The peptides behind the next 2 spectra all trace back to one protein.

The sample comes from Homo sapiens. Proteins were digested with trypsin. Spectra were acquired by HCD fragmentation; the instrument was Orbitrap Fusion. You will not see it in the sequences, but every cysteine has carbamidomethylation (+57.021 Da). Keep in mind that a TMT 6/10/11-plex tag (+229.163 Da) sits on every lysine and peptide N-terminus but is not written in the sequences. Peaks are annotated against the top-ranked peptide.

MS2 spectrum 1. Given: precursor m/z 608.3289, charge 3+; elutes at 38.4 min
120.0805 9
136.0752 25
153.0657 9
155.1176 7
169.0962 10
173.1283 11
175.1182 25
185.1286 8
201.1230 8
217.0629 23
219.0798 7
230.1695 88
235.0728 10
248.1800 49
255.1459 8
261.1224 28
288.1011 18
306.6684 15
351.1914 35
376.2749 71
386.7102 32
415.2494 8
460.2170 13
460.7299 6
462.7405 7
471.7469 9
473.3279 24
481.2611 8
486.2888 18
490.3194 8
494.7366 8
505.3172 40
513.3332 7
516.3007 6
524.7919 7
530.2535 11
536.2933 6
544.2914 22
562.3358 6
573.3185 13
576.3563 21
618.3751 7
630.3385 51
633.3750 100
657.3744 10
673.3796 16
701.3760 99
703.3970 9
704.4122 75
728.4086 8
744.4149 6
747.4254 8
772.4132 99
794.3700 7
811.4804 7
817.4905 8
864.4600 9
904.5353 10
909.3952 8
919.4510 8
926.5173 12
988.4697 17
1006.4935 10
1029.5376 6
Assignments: 376.27 is y1+ +K; 505.32 is y2+ +E; 576.36 is y3+ +A; 633.38 is y4+ +G; 704.41 is y5+ +A; 817.49 is y6+ +L; 904.54 is y7+ +S; 415.25 is b2+ +NA; 486.29 is b3+ +A; 573.32 is b4+ +S; 630.34 is b5+ +G; 701.38 is b6+ +A; 772.41 is b7+ +A; 919.45 is b8+ +M[Oxidation]; 988.47 is b9-H2O+; 673.38 is a6+; 744.41 is a7+; 173.13 is internal SL-CO; 185.13 is internal LA; 201.12 is internal SL; 217.06 is internal M[Oxidation]S-H2O; 219.08 is internal AM[Oxidation]; 235.07 is internal M[Oxidation]S; 230.17 is intact tag
Candidate sequences:
1. NAASGAAM[Oxidation]SLAGAEK (0.99)

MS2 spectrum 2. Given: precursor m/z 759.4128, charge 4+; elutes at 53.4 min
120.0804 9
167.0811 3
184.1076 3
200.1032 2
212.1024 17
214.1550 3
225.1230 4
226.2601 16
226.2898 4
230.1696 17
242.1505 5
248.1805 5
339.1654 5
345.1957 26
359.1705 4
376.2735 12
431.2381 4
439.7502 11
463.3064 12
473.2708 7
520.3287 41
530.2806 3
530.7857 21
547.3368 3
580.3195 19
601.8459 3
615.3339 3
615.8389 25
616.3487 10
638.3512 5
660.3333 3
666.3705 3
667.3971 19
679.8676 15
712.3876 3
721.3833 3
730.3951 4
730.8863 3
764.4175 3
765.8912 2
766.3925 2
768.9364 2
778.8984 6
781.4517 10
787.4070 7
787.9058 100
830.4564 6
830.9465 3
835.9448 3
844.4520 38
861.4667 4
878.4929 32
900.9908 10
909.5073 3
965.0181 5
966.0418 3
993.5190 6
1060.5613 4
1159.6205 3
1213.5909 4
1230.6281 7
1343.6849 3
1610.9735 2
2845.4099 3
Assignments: 376.27 is y1+ +K; 463.31 is y2+ +S; 520.33 is y3+ +G; 667.40 is y4+ +F; 878.49 is y6+ +PN; 439.75 is y6++; 993.52 is y7+ +D; 345.20 is b1+ +N[Deamidated]; 473.27 is b4++ +QKD; 1060.56 is b5+ +D; 530.79 is b5++; 580.32 is b6++ +V; 615.84 is b7++ +A; 679.87 is b8++ +Q; 730.40 is b9++ +T; 787.91 is b10++ +D; 844.45 is b11++ +L; 900.99 is b12++ +L; 965.02 is b13++ +Q; 764.42 is y5-NH3+; 861.47 is y6-NH3+; 431.24 is y6-NH3++; 721.38 is b9-H2O++; 778.90 is b10-H2O++; 184.11 is internal PN-CO; 200.10 is internal AQ; 212.10 is internal PN; 214.16 is internal LQ-CO; 242.15 is internal LQ; 359.17 is internal PNF; 120.08 is Imm-F; 230.17 is intact tag
Candidate sequences:
1. N[Deamidated]QKDDVAQTDLLQIDPNFGSK (0.99)

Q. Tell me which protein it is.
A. Amino acid transporter heavy chain SLC3A2 (SLC3A2, P08195).

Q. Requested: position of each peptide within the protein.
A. NAASGAAMSLAGAEK (126-140), NQKDDVAQTDLLQIDPNFGSK (267-287).

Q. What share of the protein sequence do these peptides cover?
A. The peptides include 36 of the 630 residues of the protein (6%).